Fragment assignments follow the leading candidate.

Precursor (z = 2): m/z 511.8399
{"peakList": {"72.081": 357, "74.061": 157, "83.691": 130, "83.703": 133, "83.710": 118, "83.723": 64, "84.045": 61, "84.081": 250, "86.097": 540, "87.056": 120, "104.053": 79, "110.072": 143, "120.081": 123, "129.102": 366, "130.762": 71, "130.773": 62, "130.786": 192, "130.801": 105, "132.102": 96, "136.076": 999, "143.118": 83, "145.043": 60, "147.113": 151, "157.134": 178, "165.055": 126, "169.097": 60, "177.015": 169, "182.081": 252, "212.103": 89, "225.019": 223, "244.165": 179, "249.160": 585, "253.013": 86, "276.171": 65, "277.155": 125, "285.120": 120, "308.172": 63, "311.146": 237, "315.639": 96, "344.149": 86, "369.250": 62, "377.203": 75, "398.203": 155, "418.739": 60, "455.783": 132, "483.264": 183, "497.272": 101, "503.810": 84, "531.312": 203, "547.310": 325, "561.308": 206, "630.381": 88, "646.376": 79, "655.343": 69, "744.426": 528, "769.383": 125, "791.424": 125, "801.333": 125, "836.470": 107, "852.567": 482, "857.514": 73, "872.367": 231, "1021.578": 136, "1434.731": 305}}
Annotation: 72.081 (Imm-V) | 74.061 (Imm-T) | 84.081 (Imm-K-NH3) | 86.097 (Imm-L/I) | 110.072 (Imm-H) | 129.102 (y1-H2O) | 143.118 (a2) | 147.113 (y1) | 308.172 (b3) | 852.567 (y7)
Peptide candidates:
* AVHLKTLLK: 80%

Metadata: The origin of the sample is Homo sapiens. Sample details: material: lung tumor tissue; clinical group: non-small cell lung carcinoma; extract: MHC class I immunoprecipitation (W6/32), eluted peptides. Which protease was used? None; the peptides were measured undigested. The mass spectrometer was orbitrap.